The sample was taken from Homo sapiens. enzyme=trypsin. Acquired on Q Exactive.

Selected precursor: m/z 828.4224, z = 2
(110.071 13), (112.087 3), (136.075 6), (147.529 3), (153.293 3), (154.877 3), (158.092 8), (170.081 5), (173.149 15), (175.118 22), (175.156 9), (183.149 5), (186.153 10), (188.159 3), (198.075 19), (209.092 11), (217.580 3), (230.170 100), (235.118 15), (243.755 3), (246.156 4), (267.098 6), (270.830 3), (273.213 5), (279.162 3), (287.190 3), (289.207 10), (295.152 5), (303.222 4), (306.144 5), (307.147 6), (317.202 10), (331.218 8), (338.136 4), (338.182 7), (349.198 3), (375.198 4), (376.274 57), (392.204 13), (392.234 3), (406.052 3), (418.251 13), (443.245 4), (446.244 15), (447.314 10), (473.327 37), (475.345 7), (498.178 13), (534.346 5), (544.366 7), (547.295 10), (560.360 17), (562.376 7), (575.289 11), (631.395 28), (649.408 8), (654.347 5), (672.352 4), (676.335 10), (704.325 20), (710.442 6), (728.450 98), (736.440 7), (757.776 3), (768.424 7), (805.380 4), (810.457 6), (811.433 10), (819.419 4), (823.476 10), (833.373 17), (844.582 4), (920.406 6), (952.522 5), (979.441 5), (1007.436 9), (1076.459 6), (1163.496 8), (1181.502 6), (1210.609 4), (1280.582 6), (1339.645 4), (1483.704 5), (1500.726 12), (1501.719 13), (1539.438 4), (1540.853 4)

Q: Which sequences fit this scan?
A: {"(tmt)-SEEEQ(deam)SSSSVK(tmt)": "confident, 99%"}

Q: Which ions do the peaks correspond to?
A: {"376.274": "y1", "475.345": "y2", "562.376": "y3", "649.408": "y4", "736.440": "y5", "823.476": "y6", "952.522": "y7", "1210.609": "y9", "1339.645": "y10", "317.202": "b1", "446.244": "b2", "575.289": "b3", "704.325": "b4", "833.373": "b5", "920.406": "b6", "1007.436": "b7", "1181.502": "b9", "1280.582": "b10", "544.366": "y3-H2O", "631.395": "y4-H2O", "1076.459": "b8-H2O", "1163.496": "b9-H2O", "289.207": "a1", "418.251": "a2", "547.295": "a3", "676.335": "a4", "805.380": "a5", "979.441": "a7", "819.419": "parent-H2O^2+", "230.170": "whole tag"}

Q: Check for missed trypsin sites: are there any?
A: Count: 0.

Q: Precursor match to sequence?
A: The error is 0.0 ppm relative to the theoretical m/z of 828.4224.

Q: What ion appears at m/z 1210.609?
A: mz=1210.609; ion=y9; description=the last 9 residues (EEQSSSSVK), charge 1+